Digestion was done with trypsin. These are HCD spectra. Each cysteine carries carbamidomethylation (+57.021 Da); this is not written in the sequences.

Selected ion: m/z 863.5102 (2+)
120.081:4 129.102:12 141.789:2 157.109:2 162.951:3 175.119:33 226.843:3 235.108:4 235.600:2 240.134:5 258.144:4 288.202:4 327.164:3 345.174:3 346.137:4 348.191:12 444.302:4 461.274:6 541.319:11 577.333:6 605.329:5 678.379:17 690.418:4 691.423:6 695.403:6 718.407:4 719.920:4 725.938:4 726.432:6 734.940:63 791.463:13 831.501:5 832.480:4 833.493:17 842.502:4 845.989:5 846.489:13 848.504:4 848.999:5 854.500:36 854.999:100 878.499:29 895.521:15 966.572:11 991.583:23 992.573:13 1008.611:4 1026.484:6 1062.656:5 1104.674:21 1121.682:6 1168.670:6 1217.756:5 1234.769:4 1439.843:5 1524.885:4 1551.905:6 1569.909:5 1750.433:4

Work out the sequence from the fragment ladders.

Precursor: m/z 863.5102; charge: 2+; neutral mass: 1725.006 Da.

Beginning at water plus a proton (19.018), read the y ions from the C-terminus:
y1 175.119: +156.101 = R
y2 288.202: +113.083 = L/I
y3 444.302: +156.100 = R
y5 695.403: +251.101 = possibly H + N
y7 895.521: +200.118 = possibly L/I + S, or T + V
y8 1008.611: +113.090 = L/I
y9 1121.682: +113.071 = L/I
y10 1234.769: +113.087 = L/I
Delta (MH+ - last y): 491.24 = residues left unassigned

Stepping through the b ions from the N-terminus, beginning from a proton (1.007):
b2 258.144: +257.137 = possibly E + K, or R + T
b3 345.174: +87.030 = S
b5 605.329: +260.155 = possibly F + L/I
b6 718.407: +113.078 = L/I
b7 831.501: +113.094 = L/I
b? 1168.670: +337.169 = residues left unassigned
b? 1551.905: +383.235 = residues left unassigned
Between the last b ion and the whole peptide (MH+ - H2O): 156.10 = R

The complement of y 1234.769 lies 147.08 from b 345.174: F
The complement of y 695.403 lies 137.05 from b 1168.670: H
The complement of y 444.302 lies 114.05 from b 1168.670: N

Sequence with mass gaps: <257.137>SFLLL<200.118>HNRLR. Each L may be isoleucine.

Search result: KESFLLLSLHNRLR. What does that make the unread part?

Gap 257.137 -> KE (257.138)
Gap 200.118 -> SL (200.116)
Its calculated mass is 1725.005 Da, and the precursor gives 1725.006.

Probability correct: 0.99
Fragment ions:
* 175.119 = y1 +R
* 288.202 = y2 +L
* 444.302 = y3 +R
* 695.403 = y5 +HN
* 895.521 = y7 +SL
* 1008.611 = y8 +L
* 1121.682 = y9 +L
* 1234.769 = y10 +L
* 691.423 = y11^2 +F
* 734.940 = y12^2 +S
* 258.144 = b2 +KE
* 345.174 = b3 +S
* 605.329 = b5 +FL
* 718.407 = b6 +L
* 831.501 = b7 +L
* 1168.670 = b10 +SLH
* 719.920 = b12^2 +NR
* 1551.905 = b13 +L
* 157.109 = y1-18
* 541.319 = y4-17
* 678.379 = y5-17
* 791.463 = y6-17
* 878.499 = y7-17
* 991.583 = y8-17
* 1104.674 = y9-17
* 1217.756 = y10-17
* 725.938 = y12-18^2
* 726.432 = y12-17^2
* 240.134 = b2-18
* 327.164 = b3-18
* 577.333 = a5
* 690.418 = a6
* 854.500 = p-18^2
* 854.999 = p-17^2
* 235.108 = int SF
* 348.191 = int SFL
* 461.274 = int SFLL
* 120.081 = immonium F